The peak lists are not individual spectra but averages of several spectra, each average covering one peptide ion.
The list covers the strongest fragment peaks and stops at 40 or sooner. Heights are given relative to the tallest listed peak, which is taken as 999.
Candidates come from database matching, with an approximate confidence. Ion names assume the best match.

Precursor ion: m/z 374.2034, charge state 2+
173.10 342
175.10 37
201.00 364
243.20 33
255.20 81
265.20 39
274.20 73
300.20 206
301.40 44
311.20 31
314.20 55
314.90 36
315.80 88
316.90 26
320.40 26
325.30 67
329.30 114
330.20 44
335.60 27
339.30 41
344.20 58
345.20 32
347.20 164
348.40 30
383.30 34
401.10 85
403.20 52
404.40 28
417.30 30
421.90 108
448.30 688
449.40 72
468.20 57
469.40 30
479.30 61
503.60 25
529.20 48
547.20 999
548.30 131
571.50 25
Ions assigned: y(5) (547.20); y(4) (448.30); b(2) (201.00); a(2) (173.10); b(3) (300.20); y(3) (347.20); y(5) isotope (548.30); b(4) (401.10); y(4) isotope (449.40); y(5)-H2O (529.20); y(1) (175.10)
Likeliest peptide: SLVTGDR, 99%
PTMs: none
Elemental formula: C30H54N10O12
Monoisotopic mass: 746.3923 Da
Taxon: Escherichia coli
Stretches of unproven order: S1-L2, G5-D6

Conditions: Sample origin: Escherichia coli. Fragmentation by CID. Fragment tolerance: 0.5 m/z.